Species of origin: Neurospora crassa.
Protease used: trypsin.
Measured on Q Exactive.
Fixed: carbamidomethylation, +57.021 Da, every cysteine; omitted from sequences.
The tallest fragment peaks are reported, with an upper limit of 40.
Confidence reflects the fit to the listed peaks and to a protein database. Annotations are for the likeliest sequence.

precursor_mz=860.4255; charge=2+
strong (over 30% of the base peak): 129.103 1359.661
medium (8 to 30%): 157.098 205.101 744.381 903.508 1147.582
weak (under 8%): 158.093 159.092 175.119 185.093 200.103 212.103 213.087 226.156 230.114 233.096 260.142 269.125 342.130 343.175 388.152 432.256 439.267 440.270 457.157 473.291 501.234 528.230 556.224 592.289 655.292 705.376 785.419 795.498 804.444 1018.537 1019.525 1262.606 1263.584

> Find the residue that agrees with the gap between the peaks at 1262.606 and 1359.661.
Delta = 97.055; match: proline (P) (residue mass 97.053).

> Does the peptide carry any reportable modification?
No reportable modification.

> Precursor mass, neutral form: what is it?
Result 1718.836 Da; calc: (m/z − 1.00728) × 2.

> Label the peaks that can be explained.
y1 (175.119); y4 (432.256); y5 (592.289); y6 (705.376); y7 (804.444); y8 (903.508); y9 (1018.537); y10 (1147.582); y11 (1262.606); y12 (1359.661); y13++ (744.381); b2 (233.096); y1-NH3 (158.093); a2 (205.101); int(PD-CO) (185.093); int(PD) (213.087); int(KP) (226.156); int(MK) (260.142); int(PDE) (342.130); int(PDED) (457.157); int(PDEDV) (556.224); int(PDEDVV) (655.292)

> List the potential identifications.
* TMKPDEDVVICLSGR	0.99

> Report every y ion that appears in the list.
y1, y4, y5, y6, y7, y8, y9, y10, y11, y12 and y13.